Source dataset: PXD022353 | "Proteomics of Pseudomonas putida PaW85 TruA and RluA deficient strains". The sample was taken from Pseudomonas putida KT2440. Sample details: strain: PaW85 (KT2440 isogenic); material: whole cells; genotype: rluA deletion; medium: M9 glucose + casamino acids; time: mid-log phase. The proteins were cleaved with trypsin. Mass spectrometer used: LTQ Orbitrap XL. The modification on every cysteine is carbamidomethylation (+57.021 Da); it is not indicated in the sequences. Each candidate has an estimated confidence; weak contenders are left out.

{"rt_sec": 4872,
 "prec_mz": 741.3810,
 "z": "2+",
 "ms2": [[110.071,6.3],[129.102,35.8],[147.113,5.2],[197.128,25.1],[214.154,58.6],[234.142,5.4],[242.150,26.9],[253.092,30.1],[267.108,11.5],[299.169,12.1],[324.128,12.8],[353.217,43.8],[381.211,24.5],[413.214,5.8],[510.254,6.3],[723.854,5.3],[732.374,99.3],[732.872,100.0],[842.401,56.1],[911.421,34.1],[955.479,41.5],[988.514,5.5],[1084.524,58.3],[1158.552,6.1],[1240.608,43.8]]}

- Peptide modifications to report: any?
  None to report.

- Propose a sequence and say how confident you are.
  QLGVELTAEQHEK - 0.99

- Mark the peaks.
  m/z 110.071: immonium H
m/z 129.102: y1-H2O
m/z 147.113: y1
m/z 214.154: a2
m/z 242.150: b2
m/z 267.108: int(HE)
m/z 299.169: b3
m/z 381.211: b4-NH3
m/z 413.214: y3
m/z 510.254: b5-NH3
m/z 732.374: prec-H2O^2
m/z 732.872: prec-NH3^2
m/z 842.401: y7
m/z 955.479: y8
m/z 1084.524: y9
m/z 1240.608: y11

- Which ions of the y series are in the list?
  y1, y3, y7, y8, y9 and y11.

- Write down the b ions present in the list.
  b2 and b3.